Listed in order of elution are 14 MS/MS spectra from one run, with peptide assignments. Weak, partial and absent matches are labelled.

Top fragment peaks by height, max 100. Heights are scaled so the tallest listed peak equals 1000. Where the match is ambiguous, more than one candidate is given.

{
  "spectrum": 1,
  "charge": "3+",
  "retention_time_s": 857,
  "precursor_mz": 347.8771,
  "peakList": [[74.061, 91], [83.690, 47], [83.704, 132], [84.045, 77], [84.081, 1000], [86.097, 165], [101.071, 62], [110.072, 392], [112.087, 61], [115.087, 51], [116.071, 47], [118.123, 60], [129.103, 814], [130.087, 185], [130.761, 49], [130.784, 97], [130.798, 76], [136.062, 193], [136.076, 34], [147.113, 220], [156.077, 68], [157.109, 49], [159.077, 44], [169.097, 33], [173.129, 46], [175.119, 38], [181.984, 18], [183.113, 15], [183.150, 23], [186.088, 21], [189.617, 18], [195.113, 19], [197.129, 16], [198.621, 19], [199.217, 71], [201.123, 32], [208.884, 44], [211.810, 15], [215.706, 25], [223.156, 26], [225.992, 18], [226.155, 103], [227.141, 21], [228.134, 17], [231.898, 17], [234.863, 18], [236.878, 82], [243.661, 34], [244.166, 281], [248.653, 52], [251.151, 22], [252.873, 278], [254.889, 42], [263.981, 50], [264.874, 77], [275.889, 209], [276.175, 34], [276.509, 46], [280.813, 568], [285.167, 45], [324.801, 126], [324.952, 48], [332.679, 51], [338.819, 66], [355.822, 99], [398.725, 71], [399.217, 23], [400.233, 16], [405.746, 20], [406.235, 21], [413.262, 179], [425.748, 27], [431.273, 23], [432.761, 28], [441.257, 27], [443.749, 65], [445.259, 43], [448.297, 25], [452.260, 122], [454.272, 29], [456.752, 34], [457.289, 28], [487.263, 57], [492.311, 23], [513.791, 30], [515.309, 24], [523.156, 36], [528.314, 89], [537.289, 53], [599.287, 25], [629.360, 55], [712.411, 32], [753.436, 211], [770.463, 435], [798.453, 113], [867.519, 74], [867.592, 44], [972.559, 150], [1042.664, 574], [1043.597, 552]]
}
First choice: RQKTGQVPK
Match probability: 90%
Mods: none
Molecular formula: C44H80N16O13
Matched intensity: 38%
Peak assignments:
mz,ion
74.061,y1++
84.045,imm(Q-NH3)
84.081,imm(K-NH3)
101.071,imm(Q)
112.087,imm(R-NH3)
129.103,y1-H2O
130.087,y1-NH3
147.113,y1
198.621,b3-NH3++
226.155,y2-H2O
227.141,y2-NH3
244.166,y2
248.653,b4-H2O++
285.167,b2
413.262,b3
454.272,y4-NH3
528.314,y5
629.360,y6
770.463,a7
798.453,b7

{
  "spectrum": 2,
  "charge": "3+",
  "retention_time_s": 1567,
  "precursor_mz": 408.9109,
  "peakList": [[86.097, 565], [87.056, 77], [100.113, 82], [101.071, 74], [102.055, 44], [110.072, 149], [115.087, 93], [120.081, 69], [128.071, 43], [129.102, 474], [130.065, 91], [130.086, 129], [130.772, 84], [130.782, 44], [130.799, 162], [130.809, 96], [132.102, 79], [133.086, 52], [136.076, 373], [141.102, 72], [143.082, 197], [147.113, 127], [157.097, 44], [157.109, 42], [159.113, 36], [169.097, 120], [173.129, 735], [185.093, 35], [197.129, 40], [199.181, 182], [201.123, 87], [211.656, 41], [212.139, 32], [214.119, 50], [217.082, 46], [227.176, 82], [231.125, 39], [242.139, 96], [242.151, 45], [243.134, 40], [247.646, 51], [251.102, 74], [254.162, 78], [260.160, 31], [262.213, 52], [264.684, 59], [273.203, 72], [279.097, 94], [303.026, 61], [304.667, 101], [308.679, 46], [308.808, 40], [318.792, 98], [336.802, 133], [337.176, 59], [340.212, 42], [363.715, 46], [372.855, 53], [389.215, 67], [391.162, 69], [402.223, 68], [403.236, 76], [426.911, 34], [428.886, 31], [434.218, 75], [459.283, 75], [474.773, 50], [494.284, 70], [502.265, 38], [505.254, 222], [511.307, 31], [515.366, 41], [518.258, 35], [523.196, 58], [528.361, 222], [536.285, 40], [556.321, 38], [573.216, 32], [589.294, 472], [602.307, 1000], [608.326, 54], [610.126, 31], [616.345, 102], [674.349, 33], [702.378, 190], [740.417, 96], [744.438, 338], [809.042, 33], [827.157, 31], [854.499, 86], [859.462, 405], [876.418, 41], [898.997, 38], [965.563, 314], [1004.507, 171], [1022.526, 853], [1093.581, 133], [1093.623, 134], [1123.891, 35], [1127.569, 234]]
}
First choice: no peptide assigned

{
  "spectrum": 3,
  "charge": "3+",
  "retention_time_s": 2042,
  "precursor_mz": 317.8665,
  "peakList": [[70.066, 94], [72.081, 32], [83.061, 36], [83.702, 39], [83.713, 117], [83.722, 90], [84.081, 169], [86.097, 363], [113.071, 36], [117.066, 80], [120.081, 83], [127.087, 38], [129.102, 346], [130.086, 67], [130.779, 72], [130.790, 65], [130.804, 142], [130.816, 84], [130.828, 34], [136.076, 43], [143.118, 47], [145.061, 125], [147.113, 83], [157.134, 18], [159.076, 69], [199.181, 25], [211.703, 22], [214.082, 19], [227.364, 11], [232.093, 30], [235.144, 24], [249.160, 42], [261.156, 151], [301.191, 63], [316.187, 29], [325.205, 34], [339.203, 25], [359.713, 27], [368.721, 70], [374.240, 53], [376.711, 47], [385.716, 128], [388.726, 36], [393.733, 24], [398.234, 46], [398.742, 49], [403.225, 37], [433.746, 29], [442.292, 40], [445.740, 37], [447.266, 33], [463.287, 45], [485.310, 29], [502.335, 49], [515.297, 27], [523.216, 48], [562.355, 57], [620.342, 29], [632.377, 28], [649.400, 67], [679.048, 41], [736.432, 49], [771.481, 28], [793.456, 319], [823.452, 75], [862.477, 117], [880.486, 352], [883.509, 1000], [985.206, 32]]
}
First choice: unidentified

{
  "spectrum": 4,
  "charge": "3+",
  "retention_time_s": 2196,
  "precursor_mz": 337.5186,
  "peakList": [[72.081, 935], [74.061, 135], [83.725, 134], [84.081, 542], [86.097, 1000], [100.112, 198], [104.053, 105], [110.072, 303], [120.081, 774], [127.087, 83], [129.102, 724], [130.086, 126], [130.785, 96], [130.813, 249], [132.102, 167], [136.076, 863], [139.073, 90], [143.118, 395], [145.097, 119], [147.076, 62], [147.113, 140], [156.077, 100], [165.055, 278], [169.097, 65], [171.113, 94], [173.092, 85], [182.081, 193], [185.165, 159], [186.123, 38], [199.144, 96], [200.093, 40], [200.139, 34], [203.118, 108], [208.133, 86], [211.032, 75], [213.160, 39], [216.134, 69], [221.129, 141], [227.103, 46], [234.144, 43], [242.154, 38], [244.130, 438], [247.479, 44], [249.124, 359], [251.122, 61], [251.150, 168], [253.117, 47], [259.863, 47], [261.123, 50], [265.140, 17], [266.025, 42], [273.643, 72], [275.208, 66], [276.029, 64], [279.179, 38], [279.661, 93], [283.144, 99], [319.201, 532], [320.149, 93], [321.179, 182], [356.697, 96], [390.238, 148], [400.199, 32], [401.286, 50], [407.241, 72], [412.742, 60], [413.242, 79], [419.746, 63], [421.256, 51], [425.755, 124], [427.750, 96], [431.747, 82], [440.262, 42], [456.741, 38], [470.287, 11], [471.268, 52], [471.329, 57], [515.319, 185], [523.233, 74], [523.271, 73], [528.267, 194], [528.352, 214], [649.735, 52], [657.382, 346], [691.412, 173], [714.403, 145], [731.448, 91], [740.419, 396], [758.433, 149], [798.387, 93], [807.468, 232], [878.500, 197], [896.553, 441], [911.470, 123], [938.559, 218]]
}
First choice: VLHAVHTAY
Match probability: 90%
Mods: none
Molecular formula: C47H71N13O12
Matched intensity: 30%
Peak assignments:
mz,ion
72.081,imm(V)
74.061,imm(T)
86.097,imm(L/I)
110.072,imm(H)
136.076,imm(Y)
182.081,y1
185.165,a2
213.160,b2
253.117,y2
421.256,b4
657.382,b6
740.419,b7-H2O
758.433,b7
798.387,y7
911.470,y8

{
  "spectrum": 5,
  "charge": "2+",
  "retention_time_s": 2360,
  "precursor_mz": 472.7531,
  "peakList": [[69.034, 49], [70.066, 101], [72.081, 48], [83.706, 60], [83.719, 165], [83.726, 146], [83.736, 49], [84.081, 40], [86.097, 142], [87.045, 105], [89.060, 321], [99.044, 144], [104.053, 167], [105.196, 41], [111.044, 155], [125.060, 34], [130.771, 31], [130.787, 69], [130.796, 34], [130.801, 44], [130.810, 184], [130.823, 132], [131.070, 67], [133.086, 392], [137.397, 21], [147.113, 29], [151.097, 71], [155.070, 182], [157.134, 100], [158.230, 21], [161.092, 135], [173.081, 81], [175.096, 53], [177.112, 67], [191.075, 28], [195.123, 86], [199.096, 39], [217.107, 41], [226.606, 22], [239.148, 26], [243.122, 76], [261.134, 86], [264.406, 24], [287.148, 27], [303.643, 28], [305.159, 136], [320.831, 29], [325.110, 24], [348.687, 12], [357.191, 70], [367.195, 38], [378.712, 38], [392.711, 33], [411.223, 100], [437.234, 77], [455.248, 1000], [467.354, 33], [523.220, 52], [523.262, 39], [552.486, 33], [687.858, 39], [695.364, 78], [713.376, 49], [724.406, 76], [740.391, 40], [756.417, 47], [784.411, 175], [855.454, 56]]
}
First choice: no peptide assigned

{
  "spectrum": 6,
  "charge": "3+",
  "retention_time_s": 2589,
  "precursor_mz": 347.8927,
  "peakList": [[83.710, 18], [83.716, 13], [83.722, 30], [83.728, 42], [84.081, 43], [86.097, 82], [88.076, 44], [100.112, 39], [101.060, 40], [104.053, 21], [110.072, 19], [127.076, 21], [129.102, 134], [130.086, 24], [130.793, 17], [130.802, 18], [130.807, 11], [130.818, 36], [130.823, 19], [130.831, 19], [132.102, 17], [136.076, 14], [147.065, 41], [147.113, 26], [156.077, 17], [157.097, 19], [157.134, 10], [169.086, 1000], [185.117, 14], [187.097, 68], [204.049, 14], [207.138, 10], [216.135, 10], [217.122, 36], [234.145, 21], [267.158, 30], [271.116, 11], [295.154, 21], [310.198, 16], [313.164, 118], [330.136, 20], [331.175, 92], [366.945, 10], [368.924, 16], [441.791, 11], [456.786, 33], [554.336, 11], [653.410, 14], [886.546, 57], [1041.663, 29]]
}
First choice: unknown

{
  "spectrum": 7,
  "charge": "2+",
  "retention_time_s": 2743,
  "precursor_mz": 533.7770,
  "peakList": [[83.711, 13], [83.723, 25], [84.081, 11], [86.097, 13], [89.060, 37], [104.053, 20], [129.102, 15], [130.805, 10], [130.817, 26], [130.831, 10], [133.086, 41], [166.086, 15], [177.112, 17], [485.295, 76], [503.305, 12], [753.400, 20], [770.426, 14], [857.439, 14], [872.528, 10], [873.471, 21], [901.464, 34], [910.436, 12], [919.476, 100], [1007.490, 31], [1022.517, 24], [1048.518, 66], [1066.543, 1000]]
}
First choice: KLDKMPGMF
Match probability: 35%
Peak assignments:
mz,ion
84.081,imm(K-NH3)
86.097,imm(L/I)
104.053,imm(M)
166.086,y1
753.400,b7-NH3
770.426,b7
873.471,a8
901.464,b8
1066.543,precursor

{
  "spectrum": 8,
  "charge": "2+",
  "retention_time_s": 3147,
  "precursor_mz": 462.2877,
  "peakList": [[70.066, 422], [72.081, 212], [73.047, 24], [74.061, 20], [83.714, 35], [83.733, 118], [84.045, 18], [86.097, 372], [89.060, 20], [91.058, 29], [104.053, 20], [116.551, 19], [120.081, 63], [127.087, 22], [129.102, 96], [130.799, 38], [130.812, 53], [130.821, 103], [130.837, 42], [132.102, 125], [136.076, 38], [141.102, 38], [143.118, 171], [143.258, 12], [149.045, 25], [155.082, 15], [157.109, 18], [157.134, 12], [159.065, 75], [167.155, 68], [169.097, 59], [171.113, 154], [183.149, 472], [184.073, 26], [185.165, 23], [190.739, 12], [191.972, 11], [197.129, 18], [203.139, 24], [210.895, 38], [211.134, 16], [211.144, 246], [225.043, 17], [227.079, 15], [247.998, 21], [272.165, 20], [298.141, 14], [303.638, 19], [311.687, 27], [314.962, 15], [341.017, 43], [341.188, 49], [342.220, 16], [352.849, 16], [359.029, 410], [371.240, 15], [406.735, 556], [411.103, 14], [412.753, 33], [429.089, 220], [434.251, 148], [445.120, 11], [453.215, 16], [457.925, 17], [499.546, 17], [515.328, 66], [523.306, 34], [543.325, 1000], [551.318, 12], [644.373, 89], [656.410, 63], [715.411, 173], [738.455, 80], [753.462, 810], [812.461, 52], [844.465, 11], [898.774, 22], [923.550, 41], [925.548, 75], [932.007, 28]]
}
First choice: VAPLPRSAL
Match probability: 90%
Mods: none
Molecular formula: C42H74N12O11
Matched intensity: 55%
Peak assignments:
mz,ion
70.066,imm(P)
72.081,imm(V)
86.097,imm(L/I)
132.102,y1
141.102,internal AP-CO
143.118,a2
169.097,internal AP
171.113,b2
183.149,internal PL-CO
203.139,y2
211.144,internal PL
272.165,y5++
412.753,y8++
543.325,y5
656.410,y6
753.462,y7

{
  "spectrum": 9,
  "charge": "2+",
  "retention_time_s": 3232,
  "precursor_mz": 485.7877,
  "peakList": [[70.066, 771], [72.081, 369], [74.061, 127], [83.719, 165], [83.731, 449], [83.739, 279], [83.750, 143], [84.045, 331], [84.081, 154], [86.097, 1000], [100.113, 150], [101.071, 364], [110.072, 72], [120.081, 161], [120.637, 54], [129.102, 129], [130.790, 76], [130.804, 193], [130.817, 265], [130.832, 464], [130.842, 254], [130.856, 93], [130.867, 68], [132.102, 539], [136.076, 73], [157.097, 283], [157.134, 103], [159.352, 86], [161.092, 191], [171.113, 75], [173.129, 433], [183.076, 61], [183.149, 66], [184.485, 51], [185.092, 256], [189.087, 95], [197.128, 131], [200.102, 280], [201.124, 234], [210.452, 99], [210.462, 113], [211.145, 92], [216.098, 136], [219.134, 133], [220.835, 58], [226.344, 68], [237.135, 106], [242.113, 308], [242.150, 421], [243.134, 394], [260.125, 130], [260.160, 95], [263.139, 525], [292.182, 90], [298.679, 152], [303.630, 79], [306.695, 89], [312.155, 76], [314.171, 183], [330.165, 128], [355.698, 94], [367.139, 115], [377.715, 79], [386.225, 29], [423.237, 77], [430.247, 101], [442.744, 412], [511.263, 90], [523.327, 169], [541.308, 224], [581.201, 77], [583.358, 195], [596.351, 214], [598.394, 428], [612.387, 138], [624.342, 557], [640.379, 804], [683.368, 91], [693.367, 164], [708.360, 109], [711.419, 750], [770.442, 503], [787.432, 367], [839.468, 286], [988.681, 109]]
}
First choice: no peptide assigned

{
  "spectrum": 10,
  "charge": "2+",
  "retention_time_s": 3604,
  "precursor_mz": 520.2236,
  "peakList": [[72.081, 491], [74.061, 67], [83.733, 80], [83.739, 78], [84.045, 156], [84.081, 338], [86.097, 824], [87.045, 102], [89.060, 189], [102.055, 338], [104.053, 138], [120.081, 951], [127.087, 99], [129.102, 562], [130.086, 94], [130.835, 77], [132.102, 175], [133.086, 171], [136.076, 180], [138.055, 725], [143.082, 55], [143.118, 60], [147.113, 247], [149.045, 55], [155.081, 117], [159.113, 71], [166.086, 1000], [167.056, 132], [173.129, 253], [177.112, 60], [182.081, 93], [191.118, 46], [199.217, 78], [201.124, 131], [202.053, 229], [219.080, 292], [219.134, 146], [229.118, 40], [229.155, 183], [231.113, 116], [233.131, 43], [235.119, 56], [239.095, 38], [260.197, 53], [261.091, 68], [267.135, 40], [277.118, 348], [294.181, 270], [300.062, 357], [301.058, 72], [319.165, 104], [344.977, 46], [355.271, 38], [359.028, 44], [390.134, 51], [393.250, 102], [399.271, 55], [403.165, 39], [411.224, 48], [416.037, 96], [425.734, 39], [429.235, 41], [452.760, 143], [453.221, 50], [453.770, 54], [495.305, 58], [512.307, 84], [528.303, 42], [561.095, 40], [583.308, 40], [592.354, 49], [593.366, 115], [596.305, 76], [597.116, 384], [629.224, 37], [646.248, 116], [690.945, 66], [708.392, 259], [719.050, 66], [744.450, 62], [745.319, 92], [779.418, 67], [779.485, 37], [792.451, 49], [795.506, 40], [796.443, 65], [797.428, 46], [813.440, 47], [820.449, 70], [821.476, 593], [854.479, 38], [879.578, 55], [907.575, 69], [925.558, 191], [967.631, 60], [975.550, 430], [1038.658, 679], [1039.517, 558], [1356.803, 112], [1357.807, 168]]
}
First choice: AAMEENVEF
Match probability: 80%
Peak assignments:
mz,ion
72.081,imm(V)
84.045,imm(E-H2O)
102.055,imm(E)
104.053,imm(M)
120.081,imm(F)
143.082,b2
166.086,y1
277.118,y2-H2O
403.165,b4
629.224,b6-NH3
646.248,b6
745.319,b7
Probable second peptide in the scan: AM[Oxidation]LDTVVFK [z=2] - y1 147.113, b2 219.080, y2 294.181, y3 393.250, y5 593.366, y6 708.392, y7 821.476

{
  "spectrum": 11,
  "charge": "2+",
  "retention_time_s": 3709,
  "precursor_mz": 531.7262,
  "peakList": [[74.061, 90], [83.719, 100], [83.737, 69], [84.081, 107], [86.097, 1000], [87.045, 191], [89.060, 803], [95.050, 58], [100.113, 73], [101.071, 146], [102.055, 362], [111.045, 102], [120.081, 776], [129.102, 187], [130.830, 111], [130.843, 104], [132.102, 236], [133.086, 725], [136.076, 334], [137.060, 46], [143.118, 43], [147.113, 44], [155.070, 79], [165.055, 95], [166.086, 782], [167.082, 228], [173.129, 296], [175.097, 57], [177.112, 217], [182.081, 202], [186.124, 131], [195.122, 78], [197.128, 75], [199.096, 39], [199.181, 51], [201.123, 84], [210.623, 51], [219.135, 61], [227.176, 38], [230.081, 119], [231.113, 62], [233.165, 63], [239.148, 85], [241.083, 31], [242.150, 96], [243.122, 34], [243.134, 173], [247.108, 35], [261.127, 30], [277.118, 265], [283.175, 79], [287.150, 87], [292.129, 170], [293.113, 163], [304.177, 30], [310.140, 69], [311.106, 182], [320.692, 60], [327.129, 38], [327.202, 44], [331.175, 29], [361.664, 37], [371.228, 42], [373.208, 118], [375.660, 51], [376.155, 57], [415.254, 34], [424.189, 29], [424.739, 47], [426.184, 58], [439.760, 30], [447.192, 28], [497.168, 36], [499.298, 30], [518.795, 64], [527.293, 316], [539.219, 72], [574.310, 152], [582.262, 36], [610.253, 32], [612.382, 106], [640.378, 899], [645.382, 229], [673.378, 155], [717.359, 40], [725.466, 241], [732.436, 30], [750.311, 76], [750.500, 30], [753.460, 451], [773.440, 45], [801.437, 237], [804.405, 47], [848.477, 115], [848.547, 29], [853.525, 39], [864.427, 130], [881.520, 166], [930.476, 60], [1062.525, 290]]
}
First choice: YM[Oxidation]IDAGTEF
Match probability: 75%
Peak assignments:
mz,ion
74.061,imm(T)
86.097,imm(L/I)
102.055,imm(E)
120.081,imm(F)
136.076,imm(Y)
166.086,y1
247.108,b2-CH4SO
277.118,y2-H2O
311.106,b2
376.155,internal M[Oxidation]ID
424.189,b3
447.192,internal M[Oxidation]IDA
539.219,b4
582.262,a5
610.253,b5
750.311,b7-H2O

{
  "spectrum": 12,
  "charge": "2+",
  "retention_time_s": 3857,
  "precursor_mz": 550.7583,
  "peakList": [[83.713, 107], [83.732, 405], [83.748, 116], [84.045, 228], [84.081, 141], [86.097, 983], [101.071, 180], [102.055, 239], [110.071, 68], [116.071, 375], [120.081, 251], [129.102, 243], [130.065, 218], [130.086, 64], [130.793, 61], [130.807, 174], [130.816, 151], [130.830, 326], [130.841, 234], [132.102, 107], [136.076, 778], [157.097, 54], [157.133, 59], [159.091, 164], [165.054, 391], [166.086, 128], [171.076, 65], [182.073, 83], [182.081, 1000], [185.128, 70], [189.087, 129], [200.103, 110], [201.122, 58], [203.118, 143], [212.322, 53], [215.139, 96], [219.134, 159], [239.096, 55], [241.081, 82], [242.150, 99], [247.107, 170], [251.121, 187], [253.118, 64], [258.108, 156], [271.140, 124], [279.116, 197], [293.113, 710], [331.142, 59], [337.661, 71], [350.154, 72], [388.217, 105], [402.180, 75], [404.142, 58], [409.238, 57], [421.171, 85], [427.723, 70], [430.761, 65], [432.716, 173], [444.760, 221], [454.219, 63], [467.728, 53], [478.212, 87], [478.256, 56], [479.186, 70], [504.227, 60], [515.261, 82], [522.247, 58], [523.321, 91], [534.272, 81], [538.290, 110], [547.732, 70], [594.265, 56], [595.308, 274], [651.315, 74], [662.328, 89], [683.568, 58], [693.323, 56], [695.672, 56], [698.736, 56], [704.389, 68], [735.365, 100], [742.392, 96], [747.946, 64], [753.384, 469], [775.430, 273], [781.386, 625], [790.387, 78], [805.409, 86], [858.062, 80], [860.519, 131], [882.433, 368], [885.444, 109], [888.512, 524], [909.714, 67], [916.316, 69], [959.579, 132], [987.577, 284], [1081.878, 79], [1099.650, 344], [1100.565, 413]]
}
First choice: FMAQALQEY
Match probability: 90%
Mods: none
Molecular formula: C50H73N11O15S
Matched intensity: 31%
Peak assignments:
mz,ion
84.045,imm(E-H2O)
86.097,imm(L/I)
101.071,imm(Q)
102.055,imm(E)
120.081,imm(F)
136.076,imm(Y)
182.081,y1
251.121,a2
271.140,internal AQA
279.116,b2
293.113,y2-H2O
331.142,internal MAQ
350.154,b3
402.180,internal MAQA
421.171,y3-H2O
478.212,b4
662.328,b6
790.387,b7

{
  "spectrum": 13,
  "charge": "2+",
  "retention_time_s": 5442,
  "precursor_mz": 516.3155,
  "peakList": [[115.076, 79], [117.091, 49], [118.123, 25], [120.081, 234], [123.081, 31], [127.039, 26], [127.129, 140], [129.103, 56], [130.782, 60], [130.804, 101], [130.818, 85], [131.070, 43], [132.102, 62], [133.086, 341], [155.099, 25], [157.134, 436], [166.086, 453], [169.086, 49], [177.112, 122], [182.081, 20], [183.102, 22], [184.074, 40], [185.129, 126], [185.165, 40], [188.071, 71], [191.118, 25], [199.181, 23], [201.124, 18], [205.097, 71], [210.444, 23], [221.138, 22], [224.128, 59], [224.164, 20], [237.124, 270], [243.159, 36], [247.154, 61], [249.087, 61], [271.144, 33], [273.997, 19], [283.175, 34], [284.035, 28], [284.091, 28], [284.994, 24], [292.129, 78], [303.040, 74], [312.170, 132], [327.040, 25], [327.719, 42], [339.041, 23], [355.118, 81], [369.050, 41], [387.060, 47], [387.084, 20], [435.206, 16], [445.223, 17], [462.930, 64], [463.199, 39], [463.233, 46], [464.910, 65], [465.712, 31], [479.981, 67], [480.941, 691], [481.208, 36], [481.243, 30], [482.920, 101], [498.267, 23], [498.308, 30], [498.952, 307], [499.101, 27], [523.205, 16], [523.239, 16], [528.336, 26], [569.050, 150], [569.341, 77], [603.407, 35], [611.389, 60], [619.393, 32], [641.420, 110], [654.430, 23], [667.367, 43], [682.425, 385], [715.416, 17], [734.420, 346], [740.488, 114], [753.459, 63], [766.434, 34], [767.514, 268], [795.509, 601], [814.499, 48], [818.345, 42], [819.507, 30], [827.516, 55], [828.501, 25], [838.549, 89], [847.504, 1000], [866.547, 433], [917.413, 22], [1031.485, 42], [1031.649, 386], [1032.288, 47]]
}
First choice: ALIDRLIAF
Match probability: 98%
Mods: none
Molecular formula: C49H82N12O12
Matched intensity: 46%
Peak assignments:
mz,ion
120.081,imm(F)
157.134,a2
166.086,y1
185.129,b2
237.124,y2
569.341,b5
619.393,y5
654.430,a6
682.425,b6
734.420,y6
767.514,a7
795.509,b7
838.549,a8
847.504,y7
866.547,b8

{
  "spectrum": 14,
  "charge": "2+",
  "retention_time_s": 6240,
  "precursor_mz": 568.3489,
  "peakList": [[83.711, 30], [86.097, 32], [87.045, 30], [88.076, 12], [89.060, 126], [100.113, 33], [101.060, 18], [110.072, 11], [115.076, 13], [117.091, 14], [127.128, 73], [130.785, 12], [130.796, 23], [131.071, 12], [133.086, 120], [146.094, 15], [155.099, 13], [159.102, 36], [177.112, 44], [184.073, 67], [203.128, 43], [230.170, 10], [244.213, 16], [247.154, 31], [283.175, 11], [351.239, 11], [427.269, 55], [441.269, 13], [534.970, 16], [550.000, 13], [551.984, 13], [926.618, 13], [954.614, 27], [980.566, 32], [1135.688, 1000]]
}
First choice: no confident match

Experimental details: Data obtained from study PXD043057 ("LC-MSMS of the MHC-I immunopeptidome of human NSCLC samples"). The material is from Homo sapiens. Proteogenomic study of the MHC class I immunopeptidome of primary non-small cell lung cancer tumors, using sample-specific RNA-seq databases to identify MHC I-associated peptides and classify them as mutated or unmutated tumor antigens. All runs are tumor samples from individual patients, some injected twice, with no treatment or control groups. Sample conditions: material: lung tumor tissue; clinical group: non-small cell lung carcinoma; extract: MHC class I immunoprecipitation (W6/32), eluted peptides. Note that the peptides were measured with no protease digestion. Acquisition was done on orbitrap.